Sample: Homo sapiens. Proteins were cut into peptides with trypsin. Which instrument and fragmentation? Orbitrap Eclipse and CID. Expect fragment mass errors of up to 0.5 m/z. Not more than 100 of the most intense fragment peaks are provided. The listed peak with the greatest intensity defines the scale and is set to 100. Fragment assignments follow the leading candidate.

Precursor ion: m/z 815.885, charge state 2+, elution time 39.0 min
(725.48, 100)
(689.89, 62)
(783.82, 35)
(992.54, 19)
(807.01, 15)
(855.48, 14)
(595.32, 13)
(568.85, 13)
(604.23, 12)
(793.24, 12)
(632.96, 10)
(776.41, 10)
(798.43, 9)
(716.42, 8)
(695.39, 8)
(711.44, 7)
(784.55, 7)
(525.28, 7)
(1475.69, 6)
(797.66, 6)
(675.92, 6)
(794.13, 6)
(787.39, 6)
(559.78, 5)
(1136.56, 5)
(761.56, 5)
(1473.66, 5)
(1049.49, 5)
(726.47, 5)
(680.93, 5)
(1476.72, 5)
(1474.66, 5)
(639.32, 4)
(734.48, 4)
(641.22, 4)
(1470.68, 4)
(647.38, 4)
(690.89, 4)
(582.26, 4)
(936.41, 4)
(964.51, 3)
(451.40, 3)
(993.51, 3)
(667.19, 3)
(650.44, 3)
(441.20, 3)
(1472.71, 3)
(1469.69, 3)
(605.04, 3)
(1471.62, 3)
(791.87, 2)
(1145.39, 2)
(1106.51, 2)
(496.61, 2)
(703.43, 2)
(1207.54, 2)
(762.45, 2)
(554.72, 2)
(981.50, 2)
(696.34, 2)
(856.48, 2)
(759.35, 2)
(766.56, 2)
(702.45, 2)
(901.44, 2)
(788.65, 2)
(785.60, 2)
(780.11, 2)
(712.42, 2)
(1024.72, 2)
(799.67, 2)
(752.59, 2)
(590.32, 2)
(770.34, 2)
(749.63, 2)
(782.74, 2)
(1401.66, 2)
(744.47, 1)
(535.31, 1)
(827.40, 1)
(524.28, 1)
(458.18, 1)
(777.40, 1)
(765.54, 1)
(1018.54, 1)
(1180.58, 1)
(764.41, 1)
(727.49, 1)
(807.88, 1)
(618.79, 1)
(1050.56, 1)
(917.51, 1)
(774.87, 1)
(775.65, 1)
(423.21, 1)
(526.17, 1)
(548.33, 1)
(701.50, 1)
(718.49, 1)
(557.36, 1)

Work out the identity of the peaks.
y7 at 639.32; y8 at 776.41; y9 at 936.41; y11 at 1106.51; b4 at 695.39; b5 at 855.48; b6 at 992.54; b8 at 1136.56; b8^2 at 568.85; b9 at 1207.54; b9^2 at 604.23; b10^2 at 632.96; b11^2 at 689.89; b12^2 at 725.48; b9-H2O^2 at 595.32; b12-H2O^2 at 716.42; a6 at 964.51; precursor-H2O^2 at 807.01; b4+i at 696.34; y8+i at 777.40; b5+i at 856.48; b6+i at 993.51

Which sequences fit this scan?
1. (+304.21)-GYGLC(+57.02)HGSAGNAY	0.99

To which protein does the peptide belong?
Glutathione S-transferase LANCL1 (LANCL1, O43813), residues 318 to 330.

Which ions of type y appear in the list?
y7, y8, y9 and y11.

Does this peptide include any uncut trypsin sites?
No.